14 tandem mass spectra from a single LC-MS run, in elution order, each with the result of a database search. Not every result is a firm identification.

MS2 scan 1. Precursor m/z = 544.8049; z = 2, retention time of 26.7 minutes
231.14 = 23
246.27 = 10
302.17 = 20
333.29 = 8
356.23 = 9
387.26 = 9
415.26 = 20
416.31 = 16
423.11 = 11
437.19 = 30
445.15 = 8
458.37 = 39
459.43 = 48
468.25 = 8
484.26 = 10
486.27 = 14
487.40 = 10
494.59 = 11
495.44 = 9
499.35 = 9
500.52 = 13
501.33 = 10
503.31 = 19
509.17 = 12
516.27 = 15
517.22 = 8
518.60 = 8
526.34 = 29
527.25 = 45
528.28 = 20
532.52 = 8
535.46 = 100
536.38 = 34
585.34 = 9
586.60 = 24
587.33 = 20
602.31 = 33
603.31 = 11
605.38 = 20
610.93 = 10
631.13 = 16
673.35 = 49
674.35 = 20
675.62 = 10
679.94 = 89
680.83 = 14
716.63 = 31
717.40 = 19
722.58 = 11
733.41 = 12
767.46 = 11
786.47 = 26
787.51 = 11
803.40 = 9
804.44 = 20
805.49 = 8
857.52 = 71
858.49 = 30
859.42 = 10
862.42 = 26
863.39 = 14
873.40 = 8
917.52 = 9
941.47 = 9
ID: TEALAVQVEK as its M+1 isotope (confident, 99%)
Modifications: none | Monoisotopic mass: 1086.5921 Da | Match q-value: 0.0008 | Measured neutral mass: 1087.595 Da (M+1 peak) | Stretches of unproven order: T1-E2, Q7-E9
Marked peaks:
mz,ion
231.14,b2+
302.17,b3+
387.26,a4+
415.26,b4+
468.25,b5-H2O+
486.27,b5+
503.31,y4+
535.46,precursor-H2O++
585.34,b6+
602.31,y5+
603.31,y5+ isotope
673.35,y6+
674.35,y6+ isotope
786.47,y7+
787.51,y7+ isotope
857.52,y8+
858.49,y8+ isotope
941.47,b9+

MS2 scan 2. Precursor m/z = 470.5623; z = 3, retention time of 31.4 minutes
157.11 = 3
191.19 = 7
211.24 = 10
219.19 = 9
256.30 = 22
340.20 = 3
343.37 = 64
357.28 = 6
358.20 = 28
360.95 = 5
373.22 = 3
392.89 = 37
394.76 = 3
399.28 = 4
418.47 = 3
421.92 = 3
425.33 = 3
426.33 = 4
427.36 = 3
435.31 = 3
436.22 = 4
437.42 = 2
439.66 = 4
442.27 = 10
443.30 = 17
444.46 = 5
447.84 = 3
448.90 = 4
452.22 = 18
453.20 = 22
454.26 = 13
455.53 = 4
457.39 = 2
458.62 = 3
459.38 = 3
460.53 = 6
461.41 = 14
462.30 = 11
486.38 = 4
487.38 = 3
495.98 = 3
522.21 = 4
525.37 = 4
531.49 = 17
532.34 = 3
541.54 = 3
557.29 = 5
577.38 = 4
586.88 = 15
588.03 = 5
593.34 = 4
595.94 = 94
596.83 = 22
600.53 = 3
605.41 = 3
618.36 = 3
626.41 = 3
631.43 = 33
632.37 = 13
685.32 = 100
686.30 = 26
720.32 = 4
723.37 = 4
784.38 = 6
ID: FAEAQAAYAAMHK as its M+1 isotope (confident, 99%)
Modifications: none | Monoisotopic mass: 1407.6605 Da | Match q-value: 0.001 | Measured neutral mass: 1408.665 Da (M+1 peak) | Stretches of unproven order: A4-A6, A10-K13
Marked peaks:
mz,ion
191.19,a2+
219.19,b2+
453.20,b9-H2O++
486.38,y4+
531.49,y10++
557.29,y5+
586.88,y11-H2O++
595.94,y11++
618.36,b6+
631.43,y12++
720.32,y6+

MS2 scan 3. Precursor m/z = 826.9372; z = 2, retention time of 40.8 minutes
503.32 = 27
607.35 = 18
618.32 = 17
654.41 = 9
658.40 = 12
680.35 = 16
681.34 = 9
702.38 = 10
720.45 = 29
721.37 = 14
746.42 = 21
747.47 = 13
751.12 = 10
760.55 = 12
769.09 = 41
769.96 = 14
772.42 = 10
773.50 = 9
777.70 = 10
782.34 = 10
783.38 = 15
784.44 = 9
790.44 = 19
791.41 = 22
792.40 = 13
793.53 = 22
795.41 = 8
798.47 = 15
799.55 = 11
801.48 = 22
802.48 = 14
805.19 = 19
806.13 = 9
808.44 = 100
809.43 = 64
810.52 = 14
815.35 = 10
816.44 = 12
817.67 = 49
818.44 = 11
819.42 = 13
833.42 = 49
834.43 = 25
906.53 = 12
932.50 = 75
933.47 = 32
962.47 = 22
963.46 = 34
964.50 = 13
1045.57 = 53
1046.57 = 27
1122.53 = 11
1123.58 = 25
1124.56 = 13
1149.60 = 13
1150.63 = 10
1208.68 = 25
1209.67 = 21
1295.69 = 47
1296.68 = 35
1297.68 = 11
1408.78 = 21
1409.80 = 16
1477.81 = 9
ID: DKLSYLVSQDNTLR as its M+1 isotope (confident, 99%)
Modifications: none | Monoisotopic mass: 1650.8577 Da | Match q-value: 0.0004 | Measured neutral mass: 1651.860 Da (M+1 peak) | Stretches of unproven order: N11-L13
Marked peaks:
mz,ion
503.32,y4+
607.35,b5+
618.32,y5+
702.38,b6-H2O+
720.45,b6+
721.37,b6+ isotope
746.42,y6+
769.09,y13++
801.48,b7-H2O+
816.44,y7-NH3+
817.67,precursor-H2O++
819.42,b7+
833.42,y7+
834.43,y7+ isotope
906.53,b8+
932.50,y8+
933.47,y8+ isotope
1045.57,y9+
1046.57,y9+ isotope
1149.60,b10+
1150.63,b10+ isotope
1208.68,y10+
1209.67,y10+ isotope
1295.69,y11+
1296.68,y11+ isotope
1408.78,y12+
1409.80,y12+ isotope
1477.81,b13+

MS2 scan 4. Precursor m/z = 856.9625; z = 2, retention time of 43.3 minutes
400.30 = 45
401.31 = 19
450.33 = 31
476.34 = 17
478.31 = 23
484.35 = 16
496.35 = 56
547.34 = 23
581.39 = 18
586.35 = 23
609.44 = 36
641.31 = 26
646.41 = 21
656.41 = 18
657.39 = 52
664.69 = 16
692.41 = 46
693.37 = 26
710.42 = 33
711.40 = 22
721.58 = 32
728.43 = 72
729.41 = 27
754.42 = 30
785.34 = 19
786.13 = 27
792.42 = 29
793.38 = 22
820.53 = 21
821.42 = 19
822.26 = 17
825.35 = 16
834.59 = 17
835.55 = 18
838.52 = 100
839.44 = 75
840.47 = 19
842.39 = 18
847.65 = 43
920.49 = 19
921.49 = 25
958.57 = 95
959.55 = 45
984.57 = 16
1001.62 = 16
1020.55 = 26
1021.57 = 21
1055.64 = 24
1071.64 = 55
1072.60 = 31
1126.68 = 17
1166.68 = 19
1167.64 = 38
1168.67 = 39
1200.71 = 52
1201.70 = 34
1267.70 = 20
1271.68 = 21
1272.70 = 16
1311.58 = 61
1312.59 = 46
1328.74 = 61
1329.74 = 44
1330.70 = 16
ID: AAQLGAEIVMAAADKPR as its M+1 isotope (confident, 99%)
Modifications: none | Monoisotopic mass: 1710.9087 Da | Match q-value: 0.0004 | Measured neutral mass: 1711.910 Da (M+1 peak) | Stretches of unproven order: A1-Q3, V9-M10, A13-D14, K15-R17
Marked peaks:
mz,ion
400.30,y3+
484.35,a6+
586.35,y5+
641.31,b7+
657.39,y6+
721.58,y14++
728.43,y7+
729.41,y7+ isotope
754.42,b8+
835.55,b9-H2O+
847.65,precursor-H2O++
958.57,y9+
959.55,y9+ isotope
984.57,b10+
1055.64,b11+
1071.64,y10+
1072.60,y10+ isotope
1126.68,b12+
1200.71,y11+
1201.70,y11+ isotope
1271.68,y12+
1272.70,y12+ isotope
1328.74,y13+
1329.74,y13+ isotope

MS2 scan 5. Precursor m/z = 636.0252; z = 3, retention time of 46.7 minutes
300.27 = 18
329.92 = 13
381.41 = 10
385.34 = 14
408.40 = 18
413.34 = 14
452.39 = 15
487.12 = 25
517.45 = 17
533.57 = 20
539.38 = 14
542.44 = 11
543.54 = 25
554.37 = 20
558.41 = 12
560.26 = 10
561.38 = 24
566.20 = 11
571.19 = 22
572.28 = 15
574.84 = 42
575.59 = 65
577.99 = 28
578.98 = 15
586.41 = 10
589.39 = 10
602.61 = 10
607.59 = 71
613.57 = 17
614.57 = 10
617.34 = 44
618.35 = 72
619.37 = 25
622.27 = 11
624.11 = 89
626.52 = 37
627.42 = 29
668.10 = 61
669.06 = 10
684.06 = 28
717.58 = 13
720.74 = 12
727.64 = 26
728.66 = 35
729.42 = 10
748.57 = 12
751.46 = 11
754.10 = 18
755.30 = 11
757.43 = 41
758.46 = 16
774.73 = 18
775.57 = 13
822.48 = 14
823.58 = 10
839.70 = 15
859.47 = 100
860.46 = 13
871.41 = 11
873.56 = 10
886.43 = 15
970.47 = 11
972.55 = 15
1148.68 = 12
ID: HAAPIAPVPASAAIVSASFK as its M+1 isotope (fairly confident, 85%)
Modifications: none | Monoisotopic mass: 1904.0520 Da | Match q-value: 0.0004 | Measured neutral mass: 1905.054 Da (M+1 peak) | Stretches of unproven order: H1-A6, P9-A12, I14-V15, A17-K20
Marked peaks:
mz,ion
329.92,b7++
452.39,y4+
539.38,y5+
542.44,b12++
561.38,b6+
574.84,y12++
577.99,b13++
624.11,y13++
684.06,b15++
727.64,b16++
751.46,y7+
754.10,b17-H2O++
757.43,b8+
758.46,b8+ isotope
822.48,y8+
1148.68,y12+

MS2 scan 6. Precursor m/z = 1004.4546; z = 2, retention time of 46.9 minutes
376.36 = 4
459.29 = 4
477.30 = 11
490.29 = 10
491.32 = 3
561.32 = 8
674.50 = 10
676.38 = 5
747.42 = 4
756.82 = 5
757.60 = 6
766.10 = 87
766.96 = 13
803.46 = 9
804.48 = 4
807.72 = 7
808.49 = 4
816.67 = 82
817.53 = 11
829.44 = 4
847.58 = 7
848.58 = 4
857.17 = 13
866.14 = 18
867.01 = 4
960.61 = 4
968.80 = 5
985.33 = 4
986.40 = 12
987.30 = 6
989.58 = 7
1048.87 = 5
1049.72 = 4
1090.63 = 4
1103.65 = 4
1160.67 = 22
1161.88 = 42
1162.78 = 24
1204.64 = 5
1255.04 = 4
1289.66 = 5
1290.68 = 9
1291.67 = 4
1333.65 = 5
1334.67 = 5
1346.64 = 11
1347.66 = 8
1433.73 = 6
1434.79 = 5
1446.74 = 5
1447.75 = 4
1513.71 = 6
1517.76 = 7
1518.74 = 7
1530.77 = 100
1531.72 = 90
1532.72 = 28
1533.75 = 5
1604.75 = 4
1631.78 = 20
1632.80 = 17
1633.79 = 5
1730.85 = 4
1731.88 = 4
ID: GGMSAAGGGASLDDLAGAGAGMGR as its M+1 isotope (doubtful, 30%); else SQSGDDAEGRGKEEGGVGSGK as its M+1 isotope (doubtful, 10%)
More than one peptide fits the precursor and some of the fragments.
Measured neutral mass: 2006.895 Da (M+1 peak)
Marked peaks for the leading candidate:
mz,ion
376.36,a5+
561.32,a8+
676.38,y8+
747.42,y9+
1090.63,y12+
1290.68,y14+
1291.67,y14+ isotope

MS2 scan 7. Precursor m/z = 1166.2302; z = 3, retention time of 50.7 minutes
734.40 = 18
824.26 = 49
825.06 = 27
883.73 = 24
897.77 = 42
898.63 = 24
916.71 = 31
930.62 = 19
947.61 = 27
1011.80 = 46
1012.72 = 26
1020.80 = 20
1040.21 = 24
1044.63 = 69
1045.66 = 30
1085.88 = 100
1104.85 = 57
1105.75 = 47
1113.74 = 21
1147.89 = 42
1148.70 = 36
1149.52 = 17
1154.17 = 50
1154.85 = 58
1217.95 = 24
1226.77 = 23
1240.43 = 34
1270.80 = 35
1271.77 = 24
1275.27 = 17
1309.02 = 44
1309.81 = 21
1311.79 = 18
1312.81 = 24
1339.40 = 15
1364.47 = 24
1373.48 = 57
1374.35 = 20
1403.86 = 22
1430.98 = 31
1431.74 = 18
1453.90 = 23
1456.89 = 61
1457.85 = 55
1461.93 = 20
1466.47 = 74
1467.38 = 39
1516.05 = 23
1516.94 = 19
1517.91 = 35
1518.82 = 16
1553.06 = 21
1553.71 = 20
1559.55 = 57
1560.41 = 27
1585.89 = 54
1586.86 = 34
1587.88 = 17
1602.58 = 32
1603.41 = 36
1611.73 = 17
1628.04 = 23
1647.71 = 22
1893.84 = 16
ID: QLHSVADEHGDASMADFVEGELLNEQVEAVKK as its M+1 isotope (fairly confident, 90%); else QLHSVADEHGDASMADFVEGELLN[+0.9840]EQVEAVKK (doubtful, 5%)
The 1 Da shift has two readings: isotope or deamidation.
Modifications: none | Monoisotopic mass: 3494.6624 Da | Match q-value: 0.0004 | Measured neutral mass: 3495.669 Da (M+1 peak) | Stretches of unproven order: Q1-L2, G10-D11, A12-D16, F17-V18, G20-E21, E25-V27, E28-V30
Marked peaks for the leading candidate:
mz,ion
734.40,b7-NH3+
916.71,y16++
930.62,y8+
1020.80,b19++
1040.21,b20-H2O++ or y29+++
1044.63,y9+
1045.66,y9+ isotope
1085.88,y30+++
1113.74,b21++
1154.17,y21++
1217.95,b23-H2O++ or b23-NH3++
1226.77,b23++
1240.43,y23++
1270.80,y11+
1271.77,y11+ isotope
1309.02,y24++
1339.40,b25-H2O++
1373.48,y25++
1430.98,y26++
1456.89,y13+
1457.85,y13+ isotope
1461.93,b27++
1466.47,y27++
1516.05,y28++
1559.55,y29++
1585.89,y14+
1586.86,y14+ isotope
1611.73,b30++
1628.04,y30++

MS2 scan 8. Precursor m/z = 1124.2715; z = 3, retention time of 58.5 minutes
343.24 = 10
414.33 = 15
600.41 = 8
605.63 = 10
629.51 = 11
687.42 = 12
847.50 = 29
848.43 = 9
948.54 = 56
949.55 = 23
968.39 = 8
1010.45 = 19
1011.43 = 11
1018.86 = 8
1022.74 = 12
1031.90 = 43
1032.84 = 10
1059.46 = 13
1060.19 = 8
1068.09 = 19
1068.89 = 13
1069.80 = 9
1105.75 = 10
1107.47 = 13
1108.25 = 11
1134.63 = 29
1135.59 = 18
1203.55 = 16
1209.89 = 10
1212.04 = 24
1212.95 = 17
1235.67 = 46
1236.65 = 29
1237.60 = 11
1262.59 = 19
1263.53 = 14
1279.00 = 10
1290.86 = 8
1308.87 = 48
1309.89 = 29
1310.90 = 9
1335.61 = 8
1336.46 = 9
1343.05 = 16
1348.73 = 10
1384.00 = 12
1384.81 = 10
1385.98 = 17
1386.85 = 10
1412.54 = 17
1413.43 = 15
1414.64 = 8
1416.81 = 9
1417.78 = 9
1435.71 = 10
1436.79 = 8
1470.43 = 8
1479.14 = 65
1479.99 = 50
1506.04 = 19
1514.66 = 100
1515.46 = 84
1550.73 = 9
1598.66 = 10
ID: YRPLVPVLTVAVPVLTTDSLTWTC[+57.0215]SGEAPAR as its M+1 isotope (confident, 99%)
Modifications: carbamidomethylation on C24 | Monoisotopic mass: 3368.7802 Da | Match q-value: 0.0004 | Measured neutral mass: 3369.793 Da (M+1 peak) | Stretches of unproven order: Y1-V5, P6-A11, P13-T17, G26-E27, P29-A30
Marked peaks:
mz,ion
343.24,y3+
414.33,y4+
600.41,y6+
605.63,b11++
629.51,b5+
687.42,y7+
847.50,y8+
848.43,y8+ isotope
948.54,y9+
949.55,y9+ isotope
968.39,b18++
1022.74,b9-NH3+ or y19-H2O++
1031.90,y19++
1059.46,b20-H2O++
1068.09,b20++
1134.63,y10+
1135.59,y10+ isotope
1209.89,b11+
1212.04,b22++
1235.67,y11+
1236.65,y11+ isotope
1262.59,b23++
1290.86,b12-H2O+
1308.87,b12+
1309.89,b12+ isotope
1348.73,y12+
1385.98,b25++
1417.78,y13-H2O+
1435.71,y13+
1436.79,y13+ isotope
1479.14,b27++
1514.66,b28++
1550.73,y14+
1598.66,b30++

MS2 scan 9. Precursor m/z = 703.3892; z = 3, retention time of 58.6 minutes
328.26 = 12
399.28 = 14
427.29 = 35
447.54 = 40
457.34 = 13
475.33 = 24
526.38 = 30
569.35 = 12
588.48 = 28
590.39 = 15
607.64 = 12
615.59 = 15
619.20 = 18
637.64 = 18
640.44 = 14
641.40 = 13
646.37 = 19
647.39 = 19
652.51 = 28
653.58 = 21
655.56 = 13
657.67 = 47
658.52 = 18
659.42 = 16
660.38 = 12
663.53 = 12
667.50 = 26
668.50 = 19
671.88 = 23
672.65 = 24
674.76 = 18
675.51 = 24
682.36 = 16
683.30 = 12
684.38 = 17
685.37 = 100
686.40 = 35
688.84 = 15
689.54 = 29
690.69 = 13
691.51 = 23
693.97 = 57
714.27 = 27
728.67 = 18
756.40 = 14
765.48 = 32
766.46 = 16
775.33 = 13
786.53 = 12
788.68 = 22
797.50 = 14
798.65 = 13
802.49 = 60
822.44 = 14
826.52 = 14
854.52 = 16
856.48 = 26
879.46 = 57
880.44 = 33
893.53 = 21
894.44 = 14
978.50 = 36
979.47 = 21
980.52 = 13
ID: DKIVLDIGC[+57.0215]GTGILSLFSAK as its M+1 isotope (tentative, 60%)
Measured neutral mass: 2107.146 Da (M+1 peak)
Marked peaks:
mz,ion
399.28,b7++
569.35,b5+
615.59,b12++
652.51,y6+
671.88,b13++
684.38,b6+
728.67,b14++
765.48,y7+
766.46,y7+ isotope
797.50,b7+
826.52,y16++ or a8+
854.52,b8+

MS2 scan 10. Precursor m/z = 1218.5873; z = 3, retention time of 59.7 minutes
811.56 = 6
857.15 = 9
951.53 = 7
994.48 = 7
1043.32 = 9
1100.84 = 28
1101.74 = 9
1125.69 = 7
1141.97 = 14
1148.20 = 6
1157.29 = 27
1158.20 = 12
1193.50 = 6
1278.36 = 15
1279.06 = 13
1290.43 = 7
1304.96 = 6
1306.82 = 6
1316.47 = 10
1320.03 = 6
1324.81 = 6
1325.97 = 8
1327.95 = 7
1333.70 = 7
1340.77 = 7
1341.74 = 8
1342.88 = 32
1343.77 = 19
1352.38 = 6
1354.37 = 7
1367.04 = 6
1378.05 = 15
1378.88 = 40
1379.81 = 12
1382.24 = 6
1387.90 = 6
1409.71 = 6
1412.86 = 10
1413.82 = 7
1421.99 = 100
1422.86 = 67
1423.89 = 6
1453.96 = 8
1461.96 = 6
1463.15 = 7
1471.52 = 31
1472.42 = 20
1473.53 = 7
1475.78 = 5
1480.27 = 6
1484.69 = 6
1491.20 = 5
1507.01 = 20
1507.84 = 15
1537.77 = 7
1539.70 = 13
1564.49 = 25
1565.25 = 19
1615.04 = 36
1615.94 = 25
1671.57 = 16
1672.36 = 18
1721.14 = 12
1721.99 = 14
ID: IVVLTDAVSAEEIIDDQEYQDILEDMKDEASR as its M+1 isotope (leaning, 70%); else IVVLTDAVSAEEIIDDQEYQ[+0.9840]DILEDMKDEASR (doubtful, 15%); else IVVLTDAVSAEEIIDDQ[+0.9840]EYQDILEDMKDEASR (doubtful, 15%)
The 1 Da shift has two readings: isotope or deamidation.
Measured neutral mass: 3652.740 Da (M+1 peak)
Marked peaks for the leading candidate:
mz,ion
811.56,b8+
857.15,y14++
1043.32,y17++ or y27+++
1100.84,y18++
1157.29,y19++
1193.50,y10+
1278.36,y21++ or b23-H2O++
1306.82,y11+
1340.77,b13+
1342.88,y22++
1378.05,y23++
1412.86,y24-H2O++
1421.99,y24++
1453.96,b14+
1471.52,y25++
1507.01,y26++
1564.49,y27++
1615.04,y28++
1671.57,y29++
1721.14,y30++

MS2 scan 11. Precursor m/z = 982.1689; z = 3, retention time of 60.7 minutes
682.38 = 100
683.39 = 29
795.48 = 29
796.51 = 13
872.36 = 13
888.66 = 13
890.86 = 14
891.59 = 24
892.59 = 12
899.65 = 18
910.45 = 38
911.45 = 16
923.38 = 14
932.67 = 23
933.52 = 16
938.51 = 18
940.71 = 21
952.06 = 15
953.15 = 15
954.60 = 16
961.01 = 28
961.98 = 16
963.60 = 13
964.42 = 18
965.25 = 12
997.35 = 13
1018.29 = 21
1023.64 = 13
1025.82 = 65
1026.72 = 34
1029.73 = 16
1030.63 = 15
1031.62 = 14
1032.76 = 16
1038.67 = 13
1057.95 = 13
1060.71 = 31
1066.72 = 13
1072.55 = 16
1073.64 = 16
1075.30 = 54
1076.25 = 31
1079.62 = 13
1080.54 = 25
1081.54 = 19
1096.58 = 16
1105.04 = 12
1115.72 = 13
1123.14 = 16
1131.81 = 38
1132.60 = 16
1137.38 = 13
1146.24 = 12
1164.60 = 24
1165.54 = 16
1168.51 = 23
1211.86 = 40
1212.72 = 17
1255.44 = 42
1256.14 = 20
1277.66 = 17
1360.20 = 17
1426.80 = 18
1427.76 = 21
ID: ASYLSSWVGLVDWAAVQRNYGFAVAGR as its M+1 isotope (fairly confident, 85%)
Modifications: none | Monoisotopic mass: 2942.4828 Da | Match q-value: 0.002 | Measured neutral mass: 2943.485 Da (M+1 peak) | Stretches of unproven order: A1-L4, S6-W7, D12-R18, N19-R27
Marked peaks:
mz,ion
890.86,y16++
940.71,y17++
954.60,y9+
997.35,y18++
1025.82,y19++
1075.30,y20++
1211.86,y22++
1255.44,y23++

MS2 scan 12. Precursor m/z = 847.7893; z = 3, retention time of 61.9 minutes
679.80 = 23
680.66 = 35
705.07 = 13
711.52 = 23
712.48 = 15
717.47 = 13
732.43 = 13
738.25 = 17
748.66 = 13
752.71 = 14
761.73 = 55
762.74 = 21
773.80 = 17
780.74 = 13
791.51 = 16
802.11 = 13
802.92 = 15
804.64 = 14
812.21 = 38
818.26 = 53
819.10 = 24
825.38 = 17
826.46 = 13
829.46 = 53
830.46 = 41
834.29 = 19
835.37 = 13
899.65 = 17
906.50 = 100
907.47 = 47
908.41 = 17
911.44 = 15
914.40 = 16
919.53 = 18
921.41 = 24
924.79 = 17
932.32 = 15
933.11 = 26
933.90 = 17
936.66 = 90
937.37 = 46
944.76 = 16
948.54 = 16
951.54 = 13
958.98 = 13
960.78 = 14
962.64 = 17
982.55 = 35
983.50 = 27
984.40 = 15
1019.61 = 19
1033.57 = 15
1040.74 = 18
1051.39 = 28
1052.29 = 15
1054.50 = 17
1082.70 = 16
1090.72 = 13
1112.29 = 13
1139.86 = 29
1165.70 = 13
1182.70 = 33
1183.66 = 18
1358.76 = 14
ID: VINIPNSMTVLPELLPMSLEMAK as its M+1 isotope (tentative, 55%)
Measured neutral mass: 2540.346 Da (M+1 peak)
Marked peaks:
mz,ion
679.80,y12++
705.07,b13++
761.73,b14++
818.26,b15++
906.50,y8+
907.47,y8+ isotope
932.32,b17++
1019.61,y9+
1182.70,b11+
1183.66,b11+ isotope
1358.76,y12+

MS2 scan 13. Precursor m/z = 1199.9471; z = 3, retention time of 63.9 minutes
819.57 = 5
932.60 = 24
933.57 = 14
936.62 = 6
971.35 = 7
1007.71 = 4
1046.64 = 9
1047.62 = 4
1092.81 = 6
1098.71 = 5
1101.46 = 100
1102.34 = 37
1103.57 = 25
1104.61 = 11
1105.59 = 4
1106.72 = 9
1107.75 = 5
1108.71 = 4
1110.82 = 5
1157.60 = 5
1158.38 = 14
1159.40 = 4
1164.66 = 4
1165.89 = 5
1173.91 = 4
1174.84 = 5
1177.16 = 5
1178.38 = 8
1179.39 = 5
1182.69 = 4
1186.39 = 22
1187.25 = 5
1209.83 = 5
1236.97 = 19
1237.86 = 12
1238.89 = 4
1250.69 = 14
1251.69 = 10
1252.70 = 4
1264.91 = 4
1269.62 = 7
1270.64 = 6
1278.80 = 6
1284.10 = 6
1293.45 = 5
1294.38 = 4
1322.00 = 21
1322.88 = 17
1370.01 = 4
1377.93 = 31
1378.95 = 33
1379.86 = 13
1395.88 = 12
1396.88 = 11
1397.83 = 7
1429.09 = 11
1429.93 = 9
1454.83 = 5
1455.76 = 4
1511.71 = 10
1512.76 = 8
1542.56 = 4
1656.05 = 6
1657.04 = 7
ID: VSVPMLLTLGLTGLPYSGADVGGFFGNPDAELMTR as its M+2 isotope (fairly confident, 85%)
Modifications: none | Monoisotopic mass: 3594.8102 Da | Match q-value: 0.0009 | Measured neutral mass: 3596.819 Da (M+2 peak) | Stretches of unproven order: V1-L7, T8-L9, G10-L11, P15-V21, G23-F24, P28-R35
Marked peaks:
mz,ion
932.60,y8+
933.57,y8+ isotope
1046.64,y9+
1047.62,y9+ isotope
1101.46,y21++
1103.57,y10+
1104.61,y10+ isotope
1106.72,b11-H2O+
1107.75,b11-H2O+ isotope
1157.60,y22++
1186.39,y23++
1236.97,y24++
1250.69,y11+
1251.69,y11+ isotope
1322.00,y26++
1377.93,b14-H2O+
1395.88,b14+
1396.88,b14+ isotope
1429.09,y28++
1454.83,y13+
1455.76,y13+ isotope
1511.71,y14+
1512.76,y14+ isotope

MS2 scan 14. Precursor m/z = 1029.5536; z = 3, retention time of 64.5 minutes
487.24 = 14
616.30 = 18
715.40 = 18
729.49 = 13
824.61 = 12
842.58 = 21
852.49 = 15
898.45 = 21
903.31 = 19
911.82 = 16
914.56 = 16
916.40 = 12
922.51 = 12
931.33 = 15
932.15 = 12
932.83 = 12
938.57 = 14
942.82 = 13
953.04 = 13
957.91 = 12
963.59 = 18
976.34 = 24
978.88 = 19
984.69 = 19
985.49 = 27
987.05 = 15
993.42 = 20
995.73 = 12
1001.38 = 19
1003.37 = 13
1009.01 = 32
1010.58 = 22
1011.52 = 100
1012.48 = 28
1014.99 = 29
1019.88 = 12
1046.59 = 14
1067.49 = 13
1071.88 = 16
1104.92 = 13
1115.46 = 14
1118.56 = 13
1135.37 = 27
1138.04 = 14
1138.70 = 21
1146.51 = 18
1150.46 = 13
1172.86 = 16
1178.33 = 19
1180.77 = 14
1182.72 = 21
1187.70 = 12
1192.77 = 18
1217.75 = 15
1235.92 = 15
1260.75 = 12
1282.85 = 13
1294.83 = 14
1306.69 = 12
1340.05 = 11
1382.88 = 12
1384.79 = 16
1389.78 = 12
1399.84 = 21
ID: AAALTAAAAVEELVTGYVGEGDLALIEAQLR as its M+1 isotope (fairly confident, 90%)
Modifications: none | Monoisotopic mass: 3084.6343 Da | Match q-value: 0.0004 | Measured neutral mass: 3085.639 Da (M+1 peak) | Stretches of unproven order: A1-A9, V10-E12, G16-V18, G19-A24, A28-Q29, L30-R31
Marked peaks:
mz,ion
487.24,y4+
616.30,y5+
729.49,y6+
842.58,y7+
852.49,y16++
903.31,y17++
922.51,b11-H2O+
1009.01,y19++
1180.77,y11-H2O+
1182.72,b13+
1187.70,y22++
1235.92,b26++
1382.88,b15+
1384.79,y13+
1399.84,b29++

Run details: Taxon: Chlamydomonas reinhardtii. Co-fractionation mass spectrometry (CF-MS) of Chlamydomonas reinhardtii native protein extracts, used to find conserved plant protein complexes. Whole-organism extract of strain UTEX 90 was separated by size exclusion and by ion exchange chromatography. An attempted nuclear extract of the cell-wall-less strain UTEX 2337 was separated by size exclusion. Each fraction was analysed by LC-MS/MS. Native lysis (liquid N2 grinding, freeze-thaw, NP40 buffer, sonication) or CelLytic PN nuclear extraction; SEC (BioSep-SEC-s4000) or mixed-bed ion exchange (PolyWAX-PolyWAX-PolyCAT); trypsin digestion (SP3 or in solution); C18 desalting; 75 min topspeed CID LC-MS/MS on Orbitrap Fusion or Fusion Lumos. Proteins were subjected to digestion with trypsin. Ion dissociation was performed by CID. Fragment masses are of low resolution, good to about 0.5 m/z.